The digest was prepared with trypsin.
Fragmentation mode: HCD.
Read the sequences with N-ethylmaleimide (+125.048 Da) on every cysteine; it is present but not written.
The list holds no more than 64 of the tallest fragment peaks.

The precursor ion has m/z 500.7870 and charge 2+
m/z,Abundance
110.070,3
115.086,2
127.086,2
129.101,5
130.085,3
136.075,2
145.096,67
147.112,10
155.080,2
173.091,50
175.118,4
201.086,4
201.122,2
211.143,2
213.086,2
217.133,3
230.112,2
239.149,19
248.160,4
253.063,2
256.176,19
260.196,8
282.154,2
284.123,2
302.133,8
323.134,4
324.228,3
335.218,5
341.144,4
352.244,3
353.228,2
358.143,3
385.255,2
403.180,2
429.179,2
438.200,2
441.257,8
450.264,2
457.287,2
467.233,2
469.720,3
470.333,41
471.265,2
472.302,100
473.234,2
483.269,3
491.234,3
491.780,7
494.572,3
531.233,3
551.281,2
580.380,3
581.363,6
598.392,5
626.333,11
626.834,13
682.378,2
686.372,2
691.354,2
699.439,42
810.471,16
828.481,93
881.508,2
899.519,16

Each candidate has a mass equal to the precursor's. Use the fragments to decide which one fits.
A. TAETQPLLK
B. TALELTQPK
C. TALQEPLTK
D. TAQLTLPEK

TAETQPLLK (A). Matched b and y ions by option: 12 for A, 5 for B, 6 for C and 5 for D.

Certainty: very high
Peaks accounted for:
| m/z | ion |
|---|---|
| 129.101 | y1-H2O+ |
| 130.085 | y1-NH3+ |
| 145.096 | a2+ |
| 147.112 | y1+ |
| 155.080 | b2-H2O+ |
| 173.091 | b2+ |
| 201.086 | internal-AE |
| 211.143 | internal-PL |
| 230.112 | internal-TQ |
| 260.196 | y2+ |
| 284.123 | b3-H2O+ |
| 302.133 | b3+ |
| 324.228 | internal-PLL |
| 403.180 | b4+ |
| 441.257 | y8-H2O++ |
| 450.264 | y8++ |
| 470.333 | y4+ |
| 491.780 | p-H2O++ |
| 531.233 | b5+ |
| 581.363 | y5-NH3+ |
| 598.392 | y5+ |
| 699.439 | y6+ |
| 810.471 | y7-H2O+ |
| 828.481 | y7+ |
| 881.508 | y8-H2O+ |
| 899.519 | y8+ |